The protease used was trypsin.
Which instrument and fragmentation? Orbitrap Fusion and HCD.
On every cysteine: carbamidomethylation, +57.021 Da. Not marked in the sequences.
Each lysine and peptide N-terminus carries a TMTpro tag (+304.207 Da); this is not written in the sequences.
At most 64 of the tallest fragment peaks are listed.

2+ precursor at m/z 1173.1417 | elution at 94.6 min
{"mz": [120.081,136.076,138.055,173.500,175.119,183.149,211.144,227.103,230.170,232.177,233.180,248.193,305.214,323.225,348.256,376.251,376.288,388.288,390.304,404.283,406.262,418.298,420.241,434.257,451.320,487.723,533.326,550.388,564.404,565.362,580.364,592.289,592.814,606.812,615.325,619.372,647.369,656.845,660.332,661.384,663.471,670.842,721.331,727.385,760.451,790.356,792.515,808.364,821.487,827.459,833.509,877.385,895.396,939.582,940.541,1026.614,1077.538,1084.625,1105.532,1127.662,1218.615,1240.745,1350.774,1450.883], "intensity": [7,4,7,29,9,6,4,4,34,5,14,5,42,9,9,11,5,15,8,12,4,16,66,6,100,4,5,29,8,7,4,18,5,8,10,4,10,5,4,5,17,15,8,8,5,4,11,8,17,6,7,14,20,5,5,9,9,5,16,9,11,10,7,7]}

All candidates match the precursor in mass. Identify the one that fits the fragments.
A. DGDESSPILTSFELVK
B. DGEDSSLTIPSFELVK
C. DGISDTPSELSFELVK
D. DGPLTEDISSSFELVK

Choose A, DGDESSPILTSFELVK.

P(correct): 0.99
Ions assigned: immonium F (120.081), int PI-CO (183.149), int PI (211.144), cleaved tag (305.214), b1 (420.241), y1 (451.320), y2 (550.388), b3 (592.289), y3 (663.471), b4 (721.331), y11-H2O^2 (760.451), b5-H2O (790.356), y4 (792.515), b5 (808.364), b6-H2O (877.385), b6 (895.396), y5 (939.582), y6 (1026.614), a8 (1077.538), b8 (1105.532), y7 (1127.662), b9 (1218.615), y8 (1240.745), y10 (1450.883)